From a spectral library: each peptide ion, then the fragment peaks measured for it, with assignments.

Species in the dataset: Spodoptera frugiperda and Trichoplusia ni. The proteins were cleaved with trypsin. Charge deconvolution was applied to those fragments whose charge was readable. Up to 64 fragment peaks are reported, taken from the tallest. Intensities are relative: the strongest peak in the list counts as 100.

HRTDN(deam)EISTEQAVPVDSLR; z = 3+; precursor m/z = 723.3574
[129.102, 3.9%]
[142.135, 2.3%]
[143.738, 2.1%]
[147.112, 9.9%]
[175.119, 3.4%] y1
[193.912, 2.1%]
[210.338, 2.7%]
[218.149, 3.4%]
[220.528, 2.3%]
[244.165, 12.9%]
[375.235, 4.4%] y3
[478.252, 3.0%]
[510.235, 9.0%] b4
[519.234, 3.2%] b9-H2O^2
[528.241, 3.1%] b9^2
[583.752, 3.6%] b10-H2O^2
[625.265, 4.4%] b5
[647.777, 3.0%] b11-H2O^2
[686.385, 100.0%] y6
[706.344, 10.2%]
[720.083, 4.1%]
[754.318, 5.7%] b6
[772.361, 2.9%]
[785.458, 15.8%] y7
[804.420, 5.6%]
[846.055, 3.5%]
[851.037, 3.7%]
[851.382, 10.0%]
[856.493, 9.8%] y8
[857.482, 4.4%]
[884.061, 5.8%]
[915.482, 3.0%]
[930.542, 3.4%]
[930.750, 3.1%]
[936.415, 4.0%] b8-H2O
[984.551, 4.3%] y9
[1173.610, 3.5%]
[1184.509, 3.7%]
[1184.525, 9.3%] b10
[1185.544, 3.5%]
[1312.588, 15.5%] b11
[1383.614, 33.4%] b12
[1989.714, 3.6%]
[1990.255, 3.8%]
P(correct): 95%

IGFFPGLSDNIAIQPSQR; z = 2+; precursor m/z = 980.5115
[120.081, 30.7%] imm. F
[125.887, 3.0%]
[152.611, 4.1%]
[206.962, 5.2%]
[211.674, 4.4%]
[215.138, 8.3%]
[225.052, 4.0%]
[249.007, 4.0%]
[268.168, 5.1%] int(PGL)
[318.183, 25.4%] b3
[331.220, 5.4%]
[432.307, 4.7%]
[470.259, 30.6%]
[487.264, 26.1%] y4
[615.321, 17.1%] y5
[697.343, 4.8%]
[728.406, 9.2%] y6
[748.403, 8.7%] y14^2
[748.893, 7.0%]
[799.449, 41.4%] y7
[1026.570, 9.9%] y9
[1141.600, 6.0%] y10
[1147.603, 5.0%]
[1228.635, 34.0%] y11
[1398.734, 8.5%] y13
[1495.795, 100.0%] y14
[1960.001, 44.5%]
P(correct): 90%